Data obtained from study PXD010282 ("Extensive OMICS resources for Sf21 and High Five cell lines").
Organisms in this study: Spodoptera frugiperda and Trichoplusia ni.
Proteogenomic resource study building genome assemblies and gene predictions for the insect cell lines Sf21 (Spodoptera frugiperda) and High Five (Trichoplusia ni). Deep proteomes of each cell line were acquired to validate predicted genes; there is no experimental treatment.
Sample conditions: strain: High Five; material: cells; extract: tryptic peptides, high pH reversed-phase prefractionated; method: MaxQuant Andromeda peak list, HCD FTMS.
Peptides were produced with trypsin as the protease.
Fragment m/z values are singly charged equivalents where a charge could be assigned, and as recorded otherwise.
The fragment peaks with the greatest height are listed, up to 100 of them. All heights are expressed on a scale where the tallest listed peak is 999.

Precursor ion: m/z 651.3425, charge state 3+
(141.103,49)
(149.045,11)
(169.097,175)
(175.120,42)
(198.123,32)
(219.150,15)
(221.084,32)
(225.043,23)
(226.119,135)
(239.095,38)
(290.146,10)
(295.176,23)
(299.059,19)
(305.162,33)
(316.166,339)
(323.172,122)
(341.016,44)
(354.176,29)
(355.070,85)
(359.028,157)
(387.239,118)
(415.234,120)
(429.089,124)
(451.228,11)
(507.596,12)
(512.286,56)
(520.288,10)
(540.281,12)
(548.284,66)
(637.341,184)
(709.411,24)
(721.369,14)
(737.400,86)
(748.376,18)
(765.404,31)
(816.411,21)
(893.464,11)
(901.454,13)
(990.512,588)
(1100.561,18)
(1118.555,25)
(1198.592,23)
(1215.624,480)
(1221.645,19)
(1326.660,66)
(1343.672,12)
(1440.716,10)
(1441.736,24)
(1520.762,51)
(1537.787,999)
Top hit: PAFVPPQPQPQQPHIDR
Assignment confidence: 0.99
Other possibilities: n/a
Explained intensity: 83%; From protein: BAG domain-containing protein Samui isoform X1 (LOC113494748, A0A7E5VL35); Position in protein: 240-256; Species: Trichoplusia ni; Precursor neutral mass: 1951.006 Da; Order taken from the database: P1-A2, P8-Q9, P13-I15
Annotated peaks: a2 at 141.103, b2 at 169.097, y1 at 175.120, internal PQ-CO at 198.123, internal PQ at 226.119, y2 at 290.146, b3 at 316.166, internal PPQ at 323.172, internal QPQ at 354.176, a4 at 387.239, b4 at 415.234, internal PQPQ at 451.228, b5 at 512.286, internal PPQPQ at 548.284, y5 at 637.341, b7 at 737.400, y6-NH3 at 748.376, y6 at 765.404, y7 at 893.464, y8 at 990.512, y9-H2O at 1100.561, y10-NH3 at 1198.592, y10 at 1215.624, y11-NH3 at 1326.660, y11 at 1343.672, y13-NH3 at 1520.762, y13 at 1537.787